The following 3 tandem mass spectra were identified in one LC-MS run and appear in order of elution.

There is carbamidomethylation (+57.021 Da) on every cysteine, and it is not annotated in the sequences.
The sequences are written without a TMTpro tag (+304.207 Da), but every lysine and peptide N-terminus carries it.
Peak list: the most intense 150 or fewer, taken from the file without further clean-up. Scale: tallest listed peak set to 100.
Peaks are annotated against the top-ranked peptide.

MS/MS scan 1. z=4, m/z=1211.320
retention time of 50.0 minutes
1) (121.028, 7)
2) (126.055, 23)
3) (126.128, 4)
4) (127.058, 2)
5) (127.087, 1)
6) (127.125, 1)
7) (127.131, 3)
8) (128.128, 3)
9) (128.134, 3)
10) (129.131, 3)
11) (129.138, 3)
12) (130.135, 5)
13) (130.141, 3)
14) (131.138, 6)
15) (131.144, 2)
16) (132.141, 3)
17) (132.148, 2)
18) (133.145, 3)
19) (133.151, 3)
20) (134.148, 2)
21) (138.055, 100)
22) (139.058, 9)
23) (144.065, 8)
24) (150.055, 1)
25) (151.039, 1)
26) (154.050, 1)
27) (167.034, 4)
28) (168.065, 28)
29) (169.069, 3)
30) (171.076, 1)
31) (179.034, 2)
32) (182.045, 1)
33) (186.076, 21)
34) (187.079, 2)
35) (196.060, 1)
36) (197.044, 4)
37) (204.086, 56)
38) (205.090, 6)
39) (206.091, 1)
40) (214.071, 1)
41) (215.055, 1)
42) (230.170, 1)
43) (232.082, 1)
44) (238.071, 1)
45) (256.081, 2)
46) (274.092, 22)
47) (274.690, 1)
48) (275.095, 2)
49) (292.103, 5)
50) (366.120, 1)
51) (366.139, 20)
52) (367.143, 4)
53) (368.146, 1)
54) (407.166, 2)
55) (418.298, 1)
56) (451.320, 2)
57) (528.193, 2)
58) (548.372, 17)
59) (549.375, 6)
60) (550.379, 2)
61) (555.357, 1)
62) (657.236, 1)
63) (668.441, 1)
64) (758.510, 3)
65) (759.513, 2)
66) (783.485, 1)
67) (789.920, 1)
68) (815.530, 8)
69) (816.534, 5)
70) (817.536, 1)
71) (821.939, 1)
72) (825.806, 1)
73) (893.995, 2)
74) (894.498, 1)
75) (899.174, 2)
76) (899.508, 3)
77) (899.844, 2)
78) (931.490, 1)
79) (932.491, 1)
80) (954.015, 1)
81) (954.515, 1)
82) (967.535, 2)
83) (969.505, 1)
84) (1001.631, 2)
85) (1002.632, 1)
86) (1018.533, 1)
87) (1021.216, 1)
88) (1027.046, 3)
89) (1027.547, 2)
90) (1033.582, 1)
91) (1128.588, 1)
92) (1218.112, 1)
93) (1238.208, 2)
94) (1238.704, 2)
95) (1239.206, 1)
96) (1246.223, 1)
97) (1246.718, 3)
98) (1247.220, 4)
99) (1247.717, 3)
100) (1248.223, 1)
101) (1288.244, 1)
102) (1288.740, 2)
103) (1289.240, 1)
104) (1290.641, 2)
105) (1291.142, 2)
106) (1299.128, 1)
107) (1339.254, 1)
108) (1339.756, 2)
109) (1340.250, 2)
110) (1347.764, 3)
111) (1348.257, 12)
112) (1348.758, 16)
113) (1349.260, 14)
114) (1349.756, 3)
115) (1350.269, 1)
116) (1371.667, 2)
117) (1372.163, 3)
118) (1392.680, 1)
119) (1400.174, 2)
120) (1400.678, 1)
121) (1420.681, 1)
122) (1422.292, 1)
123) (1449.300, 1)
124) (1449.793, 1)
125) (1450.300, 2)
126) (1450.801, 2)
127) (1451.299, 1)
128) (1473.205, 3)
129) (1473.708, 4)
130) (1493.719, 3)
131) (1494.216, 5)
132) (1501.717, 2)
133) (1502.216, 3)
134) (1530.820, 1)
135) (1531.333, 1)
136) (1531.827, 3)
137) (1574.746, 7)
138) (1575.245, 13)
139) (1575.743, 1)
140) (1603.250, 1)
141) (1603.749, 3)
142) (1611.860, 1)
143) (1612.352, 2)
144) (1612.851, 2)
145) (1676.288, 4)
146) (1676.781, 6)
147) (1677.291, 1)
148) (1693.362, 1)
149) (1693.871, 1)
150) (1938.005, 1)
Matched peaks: 138.06 (HexNAc fragment), 204.09 (HexNAc), 168.07 (HexNAc-2H2O), 186.08 (HexNAc-H2O), 366.14 (HexHexNAc), 548.37 (y2), 139.06 (HexNAc fragment+i), 815.53 (y5), 144.07 (HexNAc fragment), 131.14 (reporter ion), 205.09 (HexNAc+i), 549.38 (y2+i), 130.14 (reporter ion), 816.53 (y5+i), 126.13 (reporter ion), 1247.22 (Y0²⁺+2i), 367.14 (HexHexNAc+i), 1246.72 (Y0²⁺+i), 129.13 (reporter ion), 133.15 (reporter ion), 128.13 (reporter ion), 132.14 (reporter ion), 130.14 (reporter ion), 133.15 (reporter ion), 758.51 (y4), 127.13 (reporter ion), 128.13 (reporter ion), 1347.76 (Y1²⁺), 169.07 (HexNAc-2H2O+i), 1247.72 (Y0²⁺+3i), 129.14 (reporter ion), 131.14 (reporter ion), 187.08 (HexNAc-H2O+i), 759.51 (y4+i), 132.15 (reporter ion), 134.15 (reporter ion), 451.32 (y1), 1001.63 (y7), 528.19 (Hex2HexNAc), 550.38 (y2+2i), 817.54 (y5+2i), 668.44 (b3), 555.36 (b2), 127.13 (reporter ion), 1246.22 (Y0²⁺), 1002.63 (y7+i), 368.15 (HexHexNAc+2i), 418.30 (b1), 206.09 (HexNAc+2i)
Sequence: LHINHNNLTESVGPLPK, glycosylated (about 2351 Da of glycan, composition uncertain)
Posterior probability: 90%

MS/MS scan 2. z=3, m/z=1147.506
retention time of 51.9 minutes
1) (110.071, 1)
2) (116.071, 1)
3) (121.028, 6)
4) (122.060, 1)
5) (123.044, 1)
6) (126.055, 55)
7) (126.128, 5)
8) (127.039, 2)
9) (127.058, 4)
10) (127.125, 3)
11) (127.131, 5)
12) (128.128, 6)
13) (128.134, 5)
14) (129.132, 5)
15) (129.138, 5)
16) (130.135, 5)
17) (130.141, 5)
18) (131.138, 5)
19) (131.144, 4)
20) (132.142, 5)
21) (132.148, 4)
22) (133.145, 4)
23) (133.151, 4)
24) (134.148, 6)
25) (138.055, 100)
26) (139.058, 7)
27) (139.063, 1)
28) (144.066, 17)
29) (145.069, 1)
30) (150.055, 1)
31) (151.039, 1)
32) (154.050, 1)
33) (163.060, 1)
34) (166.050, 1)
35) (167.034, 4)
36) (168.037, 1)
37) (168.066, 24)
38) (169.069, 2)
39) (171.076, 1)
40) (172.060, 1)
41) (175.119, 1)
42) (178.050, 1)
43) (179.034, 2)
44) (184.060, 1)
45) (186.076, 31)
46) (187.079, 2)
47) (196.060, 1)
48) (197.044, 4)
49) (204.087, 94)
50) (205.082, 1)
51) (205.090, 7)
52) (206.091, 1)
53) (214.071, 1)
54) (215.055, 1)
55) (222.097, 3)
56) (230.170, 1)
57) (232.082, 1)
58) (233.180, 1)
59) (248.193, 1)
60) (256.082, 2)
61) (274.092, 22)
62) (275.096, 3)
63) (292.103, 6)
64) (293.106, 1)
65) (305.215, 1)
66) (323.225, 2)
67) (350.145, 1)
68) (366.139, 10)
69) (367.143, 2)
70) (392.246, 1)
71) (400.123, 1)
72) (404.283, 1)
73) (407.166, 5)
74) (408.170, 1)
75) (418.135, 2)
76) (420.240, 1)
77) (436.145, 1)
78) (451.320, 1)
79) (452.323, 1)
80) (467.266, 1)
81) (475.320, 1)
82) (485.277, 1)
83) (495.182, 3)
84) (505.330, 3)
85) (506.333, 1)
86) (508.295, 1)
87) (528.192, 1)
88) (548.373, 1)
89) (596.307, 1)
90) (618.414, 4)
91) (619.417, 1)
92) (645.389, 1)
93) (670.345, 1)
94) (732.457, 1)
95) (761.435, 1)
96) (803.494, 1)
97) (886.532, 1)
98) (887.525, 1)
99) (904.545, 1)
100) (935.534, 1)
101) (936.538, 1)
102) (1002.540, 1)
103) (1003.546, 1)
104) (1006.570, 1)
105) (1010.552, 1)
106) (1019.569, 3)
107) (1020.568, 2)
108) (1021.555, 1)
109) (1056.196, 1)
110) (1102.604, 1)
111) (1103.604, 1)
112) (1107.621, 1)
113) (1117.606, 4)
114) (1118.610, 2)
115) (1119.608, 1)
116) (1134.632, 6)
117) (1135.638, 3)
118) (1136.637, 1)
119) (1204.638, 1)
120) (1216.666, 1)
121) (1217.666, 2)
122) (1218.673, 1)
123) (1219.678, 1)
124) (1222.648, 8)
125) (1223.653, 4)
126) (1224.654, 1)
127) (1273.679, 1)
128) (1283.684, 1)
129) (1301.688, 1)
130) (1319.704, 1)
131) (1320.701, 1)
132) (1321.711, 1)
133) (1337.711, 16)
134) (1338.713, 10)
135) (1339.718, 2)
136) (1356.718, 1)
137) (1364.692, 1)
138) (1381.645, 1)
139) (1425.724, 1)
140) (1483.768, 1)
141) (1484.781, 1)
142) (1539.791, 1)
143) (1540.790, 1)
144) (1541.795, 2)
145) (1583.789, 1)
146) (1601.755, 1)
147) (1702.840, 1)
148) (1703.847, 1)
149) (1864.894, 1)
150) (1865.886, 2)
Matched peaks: 138.06 (HexNAc fragment), 204.09 (HexNAc), 186.08 (HexNAc-H2O), 168.07 (HexNAc-2H2O), 144.07 (HexNAc fragment), 1337.71 (Y1), 366.14 (HexHexNAc), 1338.71 (Y1+i), 139.06 (HexNAc fragment+i), 205.09 (HexNAc+i), 134.15 (reporter ion), 128.13 (reporter ion), 1134.63 (Y0), 127.13 (reporter ion), 131.14 (reporter ion), 130.14 (reporter ion), 128.13 (reporter ion), 132.14 (reporter ion), 126.13 (reporter ion), 130.14 (reporter ion), 129.14 (reporter ion), 129.13 (reporter ion), 133.15 (reporter ion), 131.14 (reporter ion), 132.15 (reporter ion), 618.41 (b3), 133.15 (reporter ion), 1135.64 (Y0+i), 1019.57 (b7), 127.13 (reporter ion), 505.33 (b2), 187.08 (HexNAc-H2O+i), 169.07 (HexNAc-2H2O+i), 1339.72 (Y1+2i), 1020.57 (b7+i), 367.14 (HexHexNAc+i), 1541.80 (Y2+i), 1865.89 (Y4+i), 392.25 (b1), 619.42 (b3+i), 305.22 (whole tag), 1002.54 (b7-NH3), 145.07 (HexNAc fragment+i), 1540.79 (Y2), 803.49 (b5), 732.46 (b4), 1864.89 (Y4), 1702.84 (Y3), 1003.55 (b7-NH3+i), 1703.85 (Y3+i), 206.09 (HexNAc+2i), 506.33 (b2+i), 1136.64 (Y0+2i)
Sequence: SIINATDP with an N-glycan of about 2305 Da, composition not settled, taking the precursor as the M+1 isotope peak
Posterior probability: 90%

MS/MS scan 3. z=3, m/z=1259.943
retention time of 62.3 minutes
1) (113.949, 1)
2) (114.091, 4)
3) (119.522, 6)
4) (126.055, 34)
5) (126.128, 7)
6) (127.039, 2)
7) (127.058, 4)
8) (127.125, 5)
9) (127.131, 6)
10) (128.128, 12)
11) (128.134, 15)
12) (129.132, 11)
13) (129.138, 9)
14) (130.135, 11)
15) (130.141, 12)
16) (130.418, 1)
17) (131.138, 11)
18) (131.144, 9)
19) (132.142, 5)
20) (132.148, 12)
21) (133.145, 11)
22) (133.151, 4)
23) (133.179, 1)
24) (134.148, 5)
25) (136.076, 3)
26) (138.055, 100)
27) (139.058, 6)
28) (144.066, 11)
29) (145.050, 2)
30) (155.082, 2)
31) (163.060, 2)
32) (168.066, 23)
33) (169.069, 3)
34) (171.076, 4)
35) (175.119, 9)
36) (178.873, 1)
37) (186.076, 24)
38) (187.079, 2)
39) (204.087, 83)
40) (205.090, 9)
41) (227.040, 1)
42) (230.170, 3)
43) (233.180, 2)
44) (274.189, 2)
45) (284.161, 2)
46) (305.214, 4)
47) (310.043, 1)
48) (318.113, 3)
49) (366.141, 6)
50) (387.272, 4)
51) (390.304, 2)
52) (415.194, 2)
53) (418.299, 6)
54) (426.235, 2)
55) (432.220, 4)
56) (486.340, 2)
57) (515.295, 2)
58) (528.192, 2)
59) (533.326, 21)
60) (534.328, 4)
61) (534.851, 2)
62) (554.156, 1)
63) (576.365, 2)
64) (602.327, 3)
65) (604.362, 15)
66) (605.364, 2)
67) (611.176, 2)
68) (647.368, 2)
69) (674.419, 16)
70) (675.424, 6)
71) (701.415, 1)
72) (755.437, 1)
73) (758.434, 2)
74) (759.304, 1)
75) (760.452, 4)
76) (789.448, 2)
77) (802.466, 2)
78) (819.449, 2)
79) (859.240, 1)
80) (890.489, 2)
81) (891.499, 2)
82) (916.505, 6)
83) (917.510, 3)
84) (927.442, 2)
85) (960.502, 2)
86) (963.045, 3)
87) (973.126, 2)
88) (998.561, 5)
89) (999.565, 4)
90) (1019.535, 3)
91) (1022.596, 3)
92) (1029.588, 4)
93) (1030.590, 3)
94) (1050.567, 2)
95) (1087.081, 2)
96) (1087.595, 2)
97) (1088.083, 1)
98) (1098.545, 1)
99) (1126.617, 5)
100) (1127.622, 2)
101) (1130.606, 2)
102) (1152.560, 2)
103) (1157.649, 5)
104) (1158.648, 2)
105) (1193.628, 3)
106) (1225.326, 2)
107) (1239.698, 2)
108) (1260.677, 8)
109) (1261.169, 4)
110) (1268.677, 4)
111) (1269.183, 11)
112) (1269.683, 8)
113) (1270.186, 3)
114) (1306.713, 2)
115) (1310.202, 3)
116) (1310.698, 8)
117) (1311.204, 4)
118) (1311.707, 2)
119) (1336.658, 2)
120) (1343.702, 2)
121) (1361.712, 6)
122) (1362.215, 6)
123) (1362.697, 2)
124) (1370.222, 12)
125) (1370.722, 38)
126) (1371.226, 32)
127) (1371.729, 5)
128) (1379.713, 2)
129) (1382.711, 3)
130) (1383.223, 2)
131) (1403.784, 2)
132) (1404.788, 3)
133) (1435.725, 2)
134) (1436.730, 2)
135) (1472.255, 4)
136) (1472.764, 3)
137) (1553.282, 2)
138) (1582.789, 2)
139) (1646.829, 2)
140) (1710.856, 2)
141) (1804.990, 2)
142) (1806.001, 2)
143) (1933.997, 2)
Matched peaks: 138.06 (HexNAc fragment), 204.09 (HexNAc), 186.08 (HexNAc-H2O), 168.07 (HexNAc-2H2O), 533.33 (b2), 674.42 (y6), 604.36 (b3), 128.13 (reporter ion), 130.14 (reporter ion), 128.13 (reporter ion), 132.15 (reporter ion), 1370.22 (Y1²⁺), 130.14 (reporter ion), 133.15 (reporter ion), 144.07 (HexNAc fragment), 129.13 (reporter ion), 131.14 (reporter ion), 1269.18 (Y0²⁺+i), 205.09 (HexNAc+i), 129.14 (reporter ion), 175.12 (y1), 131.14 (reporter ion), 1269.68 (Y0²⁺+2i), 126.13 (reporter ion), 418.30 (b1), 127.13 (reporter ion), 916.51 (b6), 675.42 (y6+i), 139.06 (HexNAc fragment+i), 366.14 (HexHexNAc), 1361.71 (y12-H2O), 127.13 (reporter ion), 132.14 (reporter ion), 134.15 (reporter ion), 1157.65 (b8), 1268.68 (Y0²⁺), 1029.59 (b7), 387.27 (y3), 133.15 (reporter ion), 534.33 (b2+i), 305.21 (whole tag), 1270.19 (Y0²⁺+3i), 917.51 (b6+i), 169.07 (HexNAc-2H2O+i), 1030.59 (b7+i), 1019.54 (y9), 1404.79 (b10+i), 390.30 (a1), 890.49 (y8), 1362.70 (y12-NH3), 1158.65 (b8+i), 486.34 (y4), 1403.78 (b10), 187.08 (HexNAc-H2O+i), 1379.71 (y12), 528.19 (Hex2HexNAc), 789.45 (y7), 605.36 (b3+i), 891.50 (y8+i), 802.47 (b5), 576.37 (a3), 426.24 (int PTNL), 274.19 (y2), 701.42 (b4)
Sequence: LDAPTNLQFVNETDSTVLVR plus an N-glycan near 1241 Da; its composition is open
Posterior probability: 90%

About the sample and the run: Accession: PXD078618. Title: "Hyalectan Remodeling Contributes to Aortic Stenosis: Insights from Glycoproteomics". The sample derives from Homo sapiens. Glycoproteomic profiling of human aortic valve leaflets to study extracellular matrix and proteoglycan (hyalectan) remodeling in calcific aortic valve disease. Control valves from transplant donors were compared with noncalcified and calcified regions of diseased valves, multiplexed by TMTpro labelling with a pooled reference channel. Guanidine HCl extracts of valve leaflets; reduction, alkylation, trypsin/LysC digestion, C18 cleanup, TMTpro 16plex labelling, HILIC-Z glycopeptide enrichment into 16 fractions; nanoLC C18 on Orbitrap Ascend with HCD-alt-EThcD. Sample details: material: aortic valve leaflet; extract: guanidine HCl extract, glycopeptide enriched (HILIC-Z); multiplexed groups: control valve, noncalcified and calcified regions of diseased valve, pooled reference. Digest: trypsin. Setup: Orbitrap Ascend, HCD.